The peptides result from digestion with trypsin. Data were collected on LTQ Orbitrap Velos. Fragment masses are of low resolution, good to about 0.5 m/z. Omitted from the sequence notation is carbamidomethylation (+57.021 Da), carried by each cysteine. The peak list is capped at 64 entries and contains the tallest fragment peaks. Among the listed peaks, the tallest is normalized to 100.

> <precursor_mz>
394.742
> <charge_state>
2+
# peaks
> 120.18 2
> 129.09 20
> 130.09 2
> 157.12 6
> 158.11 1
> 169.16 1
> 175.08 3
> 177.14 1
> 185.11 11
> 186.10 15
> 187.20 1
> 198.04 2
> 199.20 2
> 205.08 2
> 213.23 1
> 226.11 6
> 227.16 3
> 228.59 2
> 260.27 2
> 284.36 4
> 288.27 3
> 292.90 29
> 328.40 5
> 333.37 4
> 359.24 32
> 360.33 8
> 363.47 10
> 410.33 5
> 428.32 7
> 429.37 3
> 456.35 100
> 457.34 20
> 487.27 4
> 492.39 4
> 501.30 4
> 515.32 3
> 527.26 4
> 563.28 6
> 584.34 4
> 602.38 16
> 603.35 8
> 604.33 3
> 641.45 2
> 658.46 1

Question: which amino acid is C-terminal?
Arginine [R].

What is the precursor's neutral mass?
Neutral mass: 787.469 Da; formula: (m/z − 1.00728) × 2.

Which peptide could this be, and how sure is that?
{"FGKPALR": "99%"}

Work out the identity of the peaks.
* 157.12 = y1-H2O
* 175.08 = y1
* 177.14 = a2
* 205.08 = b2
* 288.27 = y2
* 292.90 = y5(2+)
* 359.24 = y3
* 360.33 = y3 M+1
* 456.35 = y4
* 457.34 = y4 M+1
* 501.30 = b5
* 584.34 = y5

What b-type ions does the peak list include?
b2 and b5.

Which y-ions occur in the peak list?
y1, y2, y3, y4 and y5.

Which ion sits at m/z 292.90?
Ion y5(2+) is the peak at m/z 292.90: the last 5 residues (KPALR), charge 2+.